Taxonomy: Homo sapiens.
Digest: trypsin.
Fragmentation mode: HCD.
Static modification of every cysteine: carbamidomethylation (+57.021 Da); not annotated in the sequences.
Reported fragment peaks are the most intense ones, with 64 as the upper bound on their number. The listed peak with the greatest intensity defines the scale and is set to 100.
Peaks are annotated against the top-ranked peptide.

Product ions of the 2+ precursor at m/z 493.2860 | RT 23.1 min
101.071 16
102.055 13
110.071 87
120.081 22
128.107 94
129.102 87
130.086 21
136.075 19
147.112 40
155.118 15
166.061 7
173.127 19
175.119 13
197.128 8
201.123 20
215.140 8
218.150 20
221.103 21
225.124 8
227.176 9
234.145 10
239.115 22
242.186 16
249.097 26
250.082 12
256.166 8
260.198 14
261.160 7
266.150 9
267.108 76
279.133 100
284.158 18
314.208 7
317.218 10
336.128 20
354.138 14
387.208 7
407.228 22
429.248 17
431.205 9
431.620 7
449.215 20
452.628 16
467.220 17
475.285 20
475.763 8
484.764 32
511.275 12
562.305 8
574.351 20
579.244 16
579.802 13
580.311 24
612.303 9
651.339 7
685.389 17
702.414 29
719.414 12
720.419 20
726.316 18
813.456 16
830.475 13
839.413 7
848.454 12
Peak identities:
* 147.112 = y1 +K
* 218.150 = y2 +A
* 317.218 = y3 +V
* 475.285 = y5 +GT
* 574.351 = y6 +V
* 702.414 = y7 +Q
* 830.475 = y8 +Q
* 284.158 = b2 +[Acetyl]-LQ
* 129.102 = y1-H2O
* 130.086 = y1-NH3
* 201.123 = y2-NH3
* 685.389 = y7-NH3
* 813.456 = y8-NH3
* 407.228 = y8-NH3++
* 266.150 = b2-H2O
* 651.339 = b6-H2O
* 128.107 = a1
* 256.166 = a2
* 101.071 = immonium Q
Suggested sequence: [Acetyl]-LQQVGTVAK, 99%
Elemental formula: C43H76N12O14; Theoretical neutral mass: 984.5604 Da; Precursor mass error: -3.0 ppm; Intensity explained: 36%; Cleavages seen: 7 of 8; Protein: Mitochondrial amidoxime reducing component 2 (MTARC2, Q969Z3); Measured neutral mass: 984.557 Da